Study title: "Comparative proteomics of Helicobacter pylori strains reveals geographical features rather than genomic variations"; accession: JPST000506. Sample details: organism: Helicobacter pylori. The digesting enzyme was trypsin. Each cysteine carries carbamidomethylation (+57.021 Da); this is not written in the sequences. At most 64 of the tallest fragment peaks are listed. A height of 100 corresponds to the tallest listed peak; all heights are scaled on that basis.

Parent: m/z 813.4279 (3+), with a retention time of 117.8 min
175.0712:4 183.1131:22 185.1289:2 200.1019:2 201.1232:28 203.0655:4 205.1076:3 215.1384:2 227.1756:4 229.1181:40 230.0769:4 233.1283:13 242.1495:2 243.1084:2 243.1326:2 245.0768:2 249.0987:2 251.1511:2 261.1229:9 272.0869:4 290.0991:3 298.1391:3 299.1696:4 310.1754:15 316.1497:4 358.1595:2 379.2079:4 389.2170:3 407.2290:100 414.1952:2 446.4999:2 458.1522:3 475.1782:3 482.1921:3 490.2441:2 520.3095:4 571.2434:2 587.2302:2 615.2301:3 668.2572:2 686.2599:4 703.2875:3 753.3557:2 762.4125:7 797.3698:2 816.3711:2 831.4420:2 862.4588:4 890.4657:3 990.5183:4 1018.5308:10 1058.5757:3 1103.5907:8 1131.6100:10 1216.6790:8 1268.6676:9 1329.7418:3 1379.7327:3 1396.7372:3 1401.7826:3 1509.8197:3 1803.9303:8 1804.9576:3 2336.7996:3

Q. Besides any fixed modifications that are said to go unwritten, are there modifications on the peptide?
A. No, nothing to report.

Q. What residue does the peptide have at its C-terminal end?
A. The residue is lysine (K).

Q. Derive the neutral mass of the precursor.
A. The calculation (m/z − 1.00728) × 3 returns 2437.262 Da.

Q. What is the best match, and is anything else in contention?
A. LDSSDNALILQHLQQNQIPYK (99%)

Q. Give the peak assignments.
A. 407.23 [y3]; 229.12 [b2]; 201.12 [a2]; 310.18 [y2]; 233.13 [int PY-CO]; 1131.61 [y9]; 1018.53 [y8]; 261.12 [int PY]; 1268.67 [y10]; 762.41 [y6]; 316.15 [b3]; 203.07 [int DS]; 379.21 [int LQH]; 686.26 [b7-NH3]; 175.07 [int SS]; 272.09 [int DSS-H2O]; 230.08 [int DN]; 299.17 [int NAL]; 227.18 [int LI]; 520.31 [y4]; 389.22 [y3-H2O]; 298.14 [b3-H2O]; 1509.82 [y12]; 1396.74 [y11]; 290.10 [int DSS]; 615.23 [b6-NH3]; 703.29 [b7]; 890.47 [y7]; 816.37 [b8]; 242.15 [int LQ]; 251.15 [int HL]; 243.11 [int QN]; 185.13 [int AL]; 414.20 [int DNAL]

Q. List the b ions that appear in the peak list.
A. b2, b3, b7 and b8.

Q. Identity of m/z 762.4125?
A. Ion y6 is the peak at m/z 762.4125: the last 6 residues (NQIPYK), charge 1+.